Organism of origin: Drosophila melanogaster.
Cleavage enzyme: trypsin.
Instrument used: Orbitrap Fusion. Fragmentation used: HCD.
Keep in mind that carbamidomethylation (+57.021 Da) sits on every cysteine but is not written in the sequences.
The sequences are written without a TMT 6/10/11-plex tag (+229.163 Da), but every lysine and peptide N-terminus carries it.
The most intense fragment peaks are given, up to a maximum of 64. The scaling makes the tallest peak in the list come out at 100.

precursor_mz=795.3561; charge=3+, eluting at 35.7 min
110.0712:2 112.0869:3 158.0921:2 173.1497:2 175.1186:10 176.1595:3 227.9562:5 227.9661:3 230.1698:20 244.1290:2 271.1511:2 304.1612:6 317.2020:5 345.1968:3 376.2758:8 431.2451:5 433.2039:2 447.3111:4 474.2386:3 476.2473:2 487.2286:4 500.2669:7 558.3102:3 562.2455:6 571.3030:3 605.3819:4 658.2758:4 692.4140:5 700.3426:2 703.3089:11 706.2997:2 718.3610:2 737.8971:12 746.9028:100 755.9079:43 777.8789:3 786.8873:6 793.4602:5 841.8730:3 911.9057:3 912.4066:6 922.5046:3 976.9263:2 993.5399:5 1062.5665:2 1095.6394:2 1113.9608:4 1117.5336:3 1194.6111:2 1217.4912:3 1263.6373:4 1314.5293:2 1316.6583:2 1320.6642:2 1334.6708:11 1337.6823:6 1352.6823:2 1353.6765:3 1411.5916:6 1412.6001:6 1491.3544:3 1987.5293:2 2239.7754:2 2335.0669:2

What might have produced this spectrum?
DENDNRPPPENEADEEER (firm, 99%)

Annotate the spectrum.
230.1698	intact tag
703.3089	b(4)
175.1186	y(1)
1412.6001	y(12) iso1
1411.5916	y(12)
912.4066	b(14)++ iso1
304.1612	y(2)
562.2455	y(4)
317.2020	a(1)
487.2286	b(6)++
345.1968	b(1)
474.2386	b(2)
1217.4912	y(10)
911.9057	b(14)++
112.0869	immonium R-NH3
433.2039	y(3)
158.0921	y(1)-NH3
706.2997	y(12)++
1314.5293	y(11)

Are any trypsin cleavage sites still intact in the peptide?
Missed cleavages: none.

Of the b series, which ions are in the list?
b1, b2, b4, b6 and b14.